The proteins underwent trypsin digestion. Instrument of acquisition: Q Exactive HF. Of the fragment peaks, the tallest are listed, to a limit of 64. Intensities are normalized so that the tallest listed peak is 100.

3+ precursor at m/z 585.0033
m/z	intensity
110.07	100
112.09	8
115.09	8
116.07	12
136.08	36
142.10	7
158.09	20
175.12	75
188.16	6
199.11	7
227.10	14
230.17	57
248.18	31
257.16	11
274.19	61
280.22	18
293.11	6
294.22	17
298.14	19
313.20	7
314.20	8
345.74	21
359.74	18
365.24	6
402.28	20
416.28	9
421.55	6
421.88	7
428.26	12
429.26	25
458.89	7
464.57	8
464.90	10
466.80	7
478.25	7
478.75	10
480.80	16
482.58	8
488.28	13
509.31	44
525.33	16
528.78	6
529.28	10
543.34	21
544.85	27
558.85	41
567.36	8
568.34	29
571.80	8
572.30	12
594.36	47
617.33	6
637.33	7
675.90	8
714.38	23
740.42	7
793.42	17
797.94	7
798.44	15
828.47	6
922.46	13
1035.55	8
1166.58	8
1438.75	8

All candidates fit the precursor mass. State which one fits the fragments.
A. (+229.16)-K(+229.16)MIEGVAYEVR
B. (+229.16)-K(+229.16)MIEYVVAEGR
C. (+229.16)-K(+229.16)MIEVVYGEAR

Candidate A. Matched ions (b and y): 16 for A, 9 for B and 9 for C.

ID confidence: confident
Interpreted peaks:
mz,ion
112.09,imm R-NH3
136.08,imm Y
158.09,y_1-NH3
175.12,y_1
230.17,cleaved tag
257.16,y_2-NH3
274.19,y_2
293.11,internal-YE
294.22,b_1²⁺
359.74,b_2²⁺
416.28,b_3²⁺
480.80,b_4²⁺
509.31,b_5²⁺
558.85,b_6²⁺
594.36,b_7²⁺
637.33,y_5
675.90,b_8²⁺
740.42,b_9²⁺
793.42,y_7
922.46,y_8
1035.55,y_9
1166.58,y_10